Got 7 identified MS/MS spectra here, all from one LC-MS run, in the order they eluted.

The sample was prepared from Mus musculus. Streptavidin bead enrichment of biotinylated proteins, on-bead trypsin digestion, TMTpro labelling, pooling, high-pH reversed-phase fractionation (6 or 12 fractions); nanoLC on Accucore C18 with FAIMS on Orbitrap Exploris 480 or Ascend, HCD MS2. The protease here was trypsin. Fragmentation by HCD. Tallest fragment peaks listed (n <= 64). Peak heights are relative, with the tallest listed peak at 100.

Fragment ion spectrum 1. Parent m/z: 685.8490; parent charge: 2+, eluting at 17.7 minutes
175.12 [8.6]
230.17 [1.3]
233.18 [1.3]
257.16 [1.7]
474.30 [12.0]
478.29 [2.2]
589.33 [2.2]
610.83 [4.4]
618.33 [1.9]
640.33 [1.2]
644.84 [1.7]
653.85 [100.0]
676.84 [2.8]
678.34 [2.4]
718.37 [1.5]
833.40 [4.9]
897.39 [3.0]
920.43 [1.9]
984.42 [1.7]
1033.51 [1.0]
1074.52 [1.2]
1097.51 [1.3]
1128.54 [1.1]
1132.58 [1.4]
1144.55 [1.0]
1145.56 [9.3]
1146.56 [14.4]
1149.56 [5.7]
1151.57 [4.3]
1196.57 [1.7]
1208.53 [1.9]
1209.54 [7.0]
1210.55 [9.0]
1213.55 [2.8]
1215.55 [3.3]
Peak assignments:
- 175.12: y1
- 474.30: y4
- 589.33: y5
- 718.37: y6
- 897.39: b5
- 984.42: b6
- 1097.51: b7
- 257.16: y2-NH3
- 833.40: b5-CH4SO
- 920.43: b6-CH4SO
- 1033.51: b7-CH4SO
- 1132.58: b8-CH4SO
- 478.29: a2
- 653.85: p-CH4SO++
- 676.84: p-H2O++
Putative peptide: (tmtpro)-SNM(ox)EDSIVR
Conf.: 0.99
Taxon: Mus musculus; Stretches of unproven order: S1-M3

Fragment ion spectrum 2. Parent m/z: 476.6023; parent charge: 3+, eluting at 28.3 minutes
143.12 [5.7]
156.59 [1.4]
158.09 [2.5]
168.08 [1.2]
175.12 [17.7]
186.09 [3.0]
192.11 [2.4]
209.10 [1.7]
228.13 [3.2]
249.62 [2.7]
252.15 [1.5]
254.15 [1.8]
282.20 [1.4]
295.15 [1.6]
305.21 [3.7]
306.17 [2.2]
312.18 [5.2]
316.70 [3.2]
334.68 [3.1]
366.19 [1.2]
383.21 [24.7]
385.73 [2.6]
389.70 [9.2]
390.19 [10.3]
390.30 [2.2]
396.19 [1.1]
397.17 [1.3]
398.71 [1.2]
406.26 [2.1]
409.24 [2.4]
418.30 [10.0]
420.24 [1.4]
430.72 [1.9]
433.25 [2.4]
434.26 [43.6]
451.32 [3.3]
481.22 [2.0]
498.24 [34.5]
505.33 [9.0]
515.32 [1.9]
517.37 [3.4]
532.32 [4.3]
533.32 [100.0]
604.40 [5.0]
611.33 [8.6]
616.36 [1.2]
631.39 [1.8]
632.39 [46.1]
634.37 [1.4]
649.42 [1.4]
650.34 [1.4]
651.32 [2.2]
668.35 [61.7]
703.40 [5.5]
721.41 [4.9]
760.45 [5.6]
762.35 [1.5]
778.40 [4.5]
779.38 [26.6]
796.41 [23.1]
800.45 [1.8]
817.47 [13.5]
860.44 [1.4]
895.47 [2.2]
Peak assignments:
- 175.12: y1
- 312.18: y2
- 156.59: y2++
- 383.21: y3
- 192.11: y3++
- 498.24: y4
- 249.62: y4++
- 611.33: y5
- 306.17: y5++
- 668.35: y6
- 334.68: y6++
- 796.41: y7
- 398.71: y7++
- 895.47: y8
- 434.26: b1
- 533.32: b2
- 632.39: b3
- 760.45: b4
- 817.47: b5
- 158.09: y1-NH3
- 295.15: y2-NH3
- 366.19: y3-NH3
- 481.22: y4-NH3
- 650.34: y6-H2O
- 651.32: y6-NH3
- 778.40: y7-H2O
- 779.38: y7-NH3
- 389.70: y7-H2O++
- 390.19: y7-NH3++
- 515.32: b2-H2O
- 800.45: b5-NH3
- 406.26: a1
- 505.33: a2
- 604.40: a3
- 186.09: QG internal
- 209.10: AH internal
- 228.13: VQ internal
- 305.21: intact tag
Putative peptide: (tmtpro)-EVVQGIDAHR
Conf.: 0.99
Taxon: Mus musculus; Stretches of unproven order: none

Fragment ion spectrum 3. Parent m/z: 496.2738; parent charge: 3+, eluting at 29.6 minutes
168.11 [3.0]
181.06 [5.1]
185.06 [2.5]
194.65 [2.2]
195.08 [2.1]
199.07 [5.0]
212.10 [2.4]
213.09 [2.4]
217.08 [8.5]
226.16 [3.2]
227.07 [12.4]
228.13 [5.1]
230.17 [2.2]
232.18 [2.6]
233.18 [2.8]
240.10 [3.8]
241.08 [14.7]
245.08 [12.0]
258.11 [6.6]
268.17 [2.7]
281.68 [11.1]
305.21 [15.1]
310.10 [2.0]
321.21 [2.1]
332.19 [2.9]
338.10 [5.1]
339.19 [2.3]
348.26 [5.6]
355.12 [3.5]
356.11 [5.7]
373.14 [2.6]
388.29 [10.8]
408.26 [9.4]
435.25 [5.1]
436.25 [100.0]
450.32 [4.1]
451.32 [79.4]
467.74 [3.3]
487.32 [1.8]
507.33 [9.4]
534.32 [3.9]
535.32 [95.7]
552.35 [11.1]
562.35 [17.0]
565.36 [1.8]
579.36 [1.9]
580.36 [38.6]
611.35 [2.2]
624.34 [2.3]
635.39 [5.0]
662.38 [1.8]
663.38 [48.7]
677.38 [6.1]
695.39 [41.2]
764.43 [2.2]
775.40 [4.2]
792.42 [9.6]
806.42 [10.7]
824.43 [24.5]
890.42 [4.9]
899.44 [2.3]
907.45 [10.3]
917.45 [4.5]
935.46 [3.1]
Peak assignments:
- 451.32: y1
- 226.16: y1++
- 580.36: y2
- 695.39: y3
- 824.43: y4
- 436.25: b1
- 535.32: b2
- 663.38: b3
- 792.42: b4
- 907.45: b5
- 562.35: y2-H2O
- 281.68: y2-H2O++
- 677.38: y3-H2O
- 339.19: y3-H2O++
- 806.42: y4-H2O
- 935.46: y5-NH3
- 467.74: y5-H2O++
- 775.40: b4-NH3
- 890.42: b5-NH3
- 408.26: a1
- 507.33: a2
- 635.39: a3
- 764.43: a4
- 217.08: ED-CO internal
- 227.07: ED-H2O internal
- 228.13: VQ internal
- 240.10: QE-H2O internal
- 245.08: ED internal
- 258.11: QE internal
- 355.12: QED-H2O internal
- 373.14: QED internal
- 305.21: intact tag
Putative peptide: (tmtpro)-MVQEDEK(tmtpro)
Conf.: 0.99
Taxon: Mus musculus; Stretches of unproven order: none

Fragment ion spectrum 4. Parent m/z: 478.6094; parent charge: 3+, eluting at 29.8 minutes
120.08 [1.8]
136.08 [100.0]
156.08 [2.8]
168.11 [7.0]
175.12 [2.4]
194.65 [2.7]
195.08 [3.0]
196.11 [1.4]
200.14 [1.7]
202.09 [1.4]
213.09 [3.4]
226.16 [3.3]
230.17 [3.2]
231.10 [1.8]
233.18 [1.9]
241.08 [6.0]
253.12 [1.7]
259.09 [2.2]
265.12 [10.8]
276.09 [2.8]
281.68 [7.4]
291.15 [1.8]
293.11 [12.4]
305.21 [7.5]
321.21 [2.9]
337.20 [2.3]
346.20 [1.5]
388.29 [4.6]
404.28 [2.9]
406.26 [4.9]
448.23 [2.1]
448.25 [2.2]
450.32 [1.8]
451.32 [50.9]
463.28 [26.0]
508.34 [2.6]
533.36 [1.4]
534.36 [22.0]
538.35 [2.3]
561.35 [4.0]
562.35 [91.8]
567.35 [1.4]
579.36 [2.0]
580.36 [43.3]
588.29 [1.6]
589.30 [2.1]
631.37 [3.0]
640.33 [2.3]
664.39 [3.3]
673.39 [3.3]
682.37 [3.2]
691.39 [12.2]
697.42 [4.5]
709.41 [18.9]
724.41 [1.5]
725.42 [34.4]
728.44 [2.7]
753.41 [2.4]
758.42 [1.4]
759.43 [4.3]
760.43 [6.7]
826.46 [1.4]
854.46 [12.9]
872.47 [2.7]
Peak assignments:
- 451.32: y1
- 226.16: y1++
- 580.36: y2
- 709.41: y3
- 872.47: y4
- 406.26: b1
- 463.28: b2
- 562.35: b3
- 725.42: b4
- 854.46: b5
- 281.68: y2-H2O++
- 691.39: y3-H2O
- 346.20: y3-H2O++
- 534.36: a3
- 697.42: a4
- 826.46: a5
- 231.10: EE-CO internal
- 241.08: EE-H2O internal
- 259.09: EE internal
- 265.12: YE-CO internal
- 293.11: YE internal
- 136.08: imm. Y
- 305.21: intact tag
Putative peptide: (tmtpro)-TGVYEEK(tmtpro)
Conf.: 0.98
Taxon: Mus musculus; Stretches of unproven order: none

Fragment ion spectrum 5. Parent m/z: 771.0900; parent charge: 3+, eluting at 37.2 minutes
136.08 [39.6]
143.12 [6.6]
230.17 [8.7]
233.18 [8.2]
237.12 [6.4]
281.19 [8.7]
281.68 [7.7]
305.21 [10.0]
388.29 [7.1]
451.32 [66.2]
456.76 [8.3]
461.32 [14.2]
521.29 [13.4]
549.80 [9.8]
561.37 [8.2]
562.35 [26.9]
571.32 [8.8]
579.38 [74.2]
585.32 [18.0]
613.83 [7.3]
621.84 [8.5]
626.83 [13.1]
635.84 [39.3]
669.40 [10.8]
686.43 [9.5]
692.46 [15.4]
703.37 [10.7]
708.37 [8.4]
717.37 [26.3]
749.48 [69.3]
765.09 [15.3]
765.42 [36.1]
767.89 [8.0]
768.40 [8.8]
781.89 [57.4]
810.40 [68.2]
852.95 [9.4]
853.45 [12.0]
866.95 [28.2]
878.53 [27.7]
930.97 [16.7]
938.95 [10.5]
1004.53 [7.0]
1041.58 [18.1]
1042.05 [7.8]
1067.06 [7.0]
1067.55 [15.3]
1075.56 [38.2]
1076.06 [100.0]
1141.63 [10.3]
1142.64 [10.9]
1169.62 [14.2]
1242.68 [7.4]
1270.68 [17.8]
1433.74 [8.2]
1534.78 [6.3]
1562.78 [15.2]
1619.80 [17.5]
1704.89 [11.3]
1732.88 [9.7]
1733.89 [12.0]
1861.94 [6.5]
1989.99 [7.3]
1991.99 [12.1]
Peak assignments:
- 451.32: y1
- 579.38: y2
- 692.46: y3
- 749.48: y4
- 878.53: y5
- 1142.64: y7
- 461.32: b1
- 686.43: b3
- 456.76: b5++
- 521.29: b6++
- 549.80: b7++
- 1169.62: b8
- 585.32: b8++
- 1270.68: b9
- 635.84: b9++
- 1433.74: b10
- 717.37: b10++
- 1562.78: b11
- 781.89: b11++
- 1619.80: b12
- 810.40: b12++
- 1732.88: b13
- 866.95: b13++
- 930.97: b14++
- 561.37: y2-H2O
- 562.35: y2-NH3
- 281.68: y2-NH3++
- 669.40: b3-NH3
- 626.83: b9-H2O++
- 708.37: b10-H2O++
- 1141.63: a8
- 1242.68: a9
- 1534.78: a11
- 1704.89: a13
- 765.09: p-H2O+++
- 765.42: p-NH3+++
- 136.08: imm. Y
- 305.21: intact tag
- 1733.89: b13 isotope
Putative peptide: (tmtpro)-RPQPEEGATYEGIQK(tmtpro)
Conf.: 0.99
Taxon: Mus musculus; Stretches of unproven order: P2-Q3, P4-E5

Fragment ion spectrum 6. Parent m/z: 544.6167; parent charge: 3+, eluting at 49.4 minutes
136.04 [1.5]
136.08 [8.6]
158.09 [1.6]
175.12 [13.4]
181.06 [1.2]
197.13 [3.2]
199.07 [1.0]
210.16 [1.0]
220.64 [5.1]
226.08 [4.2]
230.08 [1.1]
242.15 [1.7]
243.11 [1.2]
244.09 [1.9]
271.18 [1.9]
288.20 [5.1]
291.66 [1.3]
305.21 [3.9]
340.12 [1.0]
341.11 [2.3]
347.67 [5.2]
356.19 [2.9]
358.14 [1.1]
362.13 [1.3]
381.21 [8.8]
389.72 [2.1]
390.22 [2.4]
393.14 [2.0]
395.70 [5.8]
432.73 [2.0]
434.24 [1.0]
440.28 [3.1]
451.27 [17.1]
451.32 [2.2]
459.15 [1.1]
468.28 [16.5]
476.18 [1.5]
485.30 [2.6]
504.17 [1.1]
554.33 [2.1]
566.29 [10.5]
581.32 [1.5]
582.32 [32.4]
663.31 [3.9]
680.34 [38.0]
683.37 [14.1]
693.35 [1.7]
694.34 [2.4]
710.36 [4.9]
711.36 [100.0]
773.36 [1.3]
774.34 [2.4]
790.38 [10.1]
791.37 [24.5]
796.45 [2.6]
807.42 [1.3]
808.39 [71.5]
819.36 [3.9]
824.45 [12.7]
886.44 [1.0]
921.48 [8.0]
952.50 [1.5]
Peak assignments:
- 175.12: y1
- 288.20: y2
- 451.27: y3
- 566.29: y4
- 680.34: y5
- 808.39: y6
- 921.48: y7
- 468.28: b1
- 582.32: b2
- 711.36: b3
- 824.45: b4
- 952.50: b5
- 158.09: y1-NH3
- 271.18: y2-NH3
- 434.24: y3-NH3
- 663.31: y5-NH3
- 790.38: y6-H2O
- 791.37: y6-NH3
- 395.70: y6-H2O++
- 693.35: b3-H2O
- 694.34: b3-NH3
- 807.42: b4-NH3
- 440.28: a1
- 554.33: a2
- 683.37: a3
- 796.45: a4
- 226.08: NE-H2O internal
- 230.08: ND internal
- 242.15: IQ internal
- 243.11: QN internal
- 244.09: NE internal
- 358.14: QND internal
- 393.14: NDY internal
- 136.08: imm. Y
- 305.21: intact tag
Putative peptide: (tmtpro)-YNEIQNDYLR
Conf.: 0.99
Stretches of unproven order: none

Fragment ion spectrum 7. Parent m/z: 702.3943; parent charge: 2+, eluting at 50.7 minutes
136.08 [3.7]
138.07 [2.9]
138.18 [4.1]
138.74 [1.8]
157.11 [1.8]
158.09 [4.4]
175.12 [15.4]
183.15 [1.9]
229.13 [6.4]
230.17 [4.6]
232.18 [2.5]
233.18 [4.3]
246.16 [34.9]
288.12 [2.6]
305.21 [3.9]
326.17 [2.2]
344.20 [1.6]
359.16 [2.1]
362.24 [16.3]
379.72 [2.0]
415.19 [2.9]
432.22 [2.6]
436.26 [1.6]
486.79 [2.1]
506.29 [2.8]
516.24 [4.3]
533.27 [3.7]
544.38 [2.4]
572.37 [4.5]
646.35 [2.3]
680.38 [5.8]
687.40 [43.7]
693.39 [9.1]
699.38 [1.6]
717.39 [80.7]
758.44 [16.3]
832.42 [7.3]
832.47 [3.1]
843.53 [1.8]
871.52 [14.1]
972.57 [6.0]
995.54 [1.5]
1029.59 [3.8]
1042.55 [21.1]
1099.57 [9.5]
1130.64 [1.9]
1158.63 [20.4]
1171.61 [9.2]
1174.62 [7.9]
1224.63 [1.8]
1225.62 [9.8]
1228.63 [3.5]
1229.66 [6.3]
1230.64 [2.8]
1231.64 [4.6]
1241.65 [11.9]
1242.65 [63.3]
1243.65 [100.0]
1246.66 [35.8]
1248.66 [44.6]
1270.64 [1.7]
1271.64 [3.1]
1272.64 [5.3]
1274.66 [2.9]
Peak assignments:
- 175.12: y1
- 246.16: y2
- 432.22: y4
- 533.27: y5
- 646.35: y6
- 717.39: y7
- 832.42: y8
- 1042.55: y10
- 362.24: b1
- 572.37: b3
- 687.40: b4
- 758.44: b5
- 871.52: b6
- 972.57: b7
- 1029.59: b8
- 1158.63: b9
- 1229.66: b10
- 157.11: y1-H2O
- 158.09: y1-NH3
- 229.13: y2-NH3
- 415.19: y4-NH3
- 516.24: y5-NH3
- 699.38: y7-H2O
- 544.38: a3
- 843.53: a6
- 1130.64: a9
- 693.39: p-H2O++
- 288.12: TGE internal
- 326.17: PID internal
- 359.16: TGEA internal
- 305.21: intact tag
Putative peptide: (tmtpro)-GPIDAITGEAR
Conf.: 0.99
Stretches of unproven order: P2-I3